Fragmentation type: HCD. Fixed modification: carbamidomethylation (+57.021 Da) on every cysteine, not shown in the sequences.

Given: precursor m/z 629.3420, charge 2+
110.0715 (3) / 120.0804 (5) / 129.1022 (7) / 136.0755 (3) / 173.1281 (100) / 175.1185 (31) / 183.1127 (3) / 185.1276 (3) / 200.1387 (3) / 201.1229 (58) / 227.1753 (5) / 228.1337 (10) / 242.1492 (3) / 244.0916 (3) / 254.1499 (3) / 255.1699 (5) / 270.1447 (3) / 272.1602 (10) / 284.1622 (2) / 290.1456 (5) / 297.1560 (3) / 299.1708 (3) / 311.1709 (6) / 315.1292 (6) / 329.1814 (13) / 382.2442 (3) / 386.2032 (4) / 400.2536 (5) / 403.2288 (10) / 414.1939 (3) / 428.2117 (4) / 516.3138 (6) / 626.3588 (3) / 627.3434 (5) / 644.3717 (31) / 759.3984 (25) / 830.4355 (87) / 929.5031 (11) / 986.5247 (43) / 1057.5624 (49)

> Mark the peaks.
- 173.13: a2
- 175.12: y1
- 183.11: b2-H2O
- 185.13: internal LA
- 201.12: b2
- 227.18: internal LL
- 228.13: internal AGV
- 242.15: internal QL
- 244.09: internal N[Deamidated]Q
- 254.15: b3-H2O
- 272.16: b3
- 290.15: y2
- 299.17: internal AGVA
- 311.17: b4-H2O
- 315.13: internal AN[Deamidated]Q
- 329.18: b4
- 386.20: y3-NH3
- 403.23: y3
- 428.21: internal AN[Deamidated]QL
- 516.31: y4
- 626.36: y5-H2O
- 627.34: y5-NH3
- 644.37: y5
- 759.40: y6
- 830.44: y7
- 929.50: y8
- 986.52: y9
- 1057.56: y10

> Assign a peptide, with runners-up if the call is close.
* SLAGVAN[Deamidated]QLLDR - 0.99

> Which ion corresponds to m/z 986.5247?
The peak at m/z 986.5247 is y9: the last 9 residues (GVANQLLDR), charge 1+.

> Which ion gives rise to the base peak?
The m/z 173.1281 peak is a2, meaning the first 2 residues (SL), charge 1+, minus CO.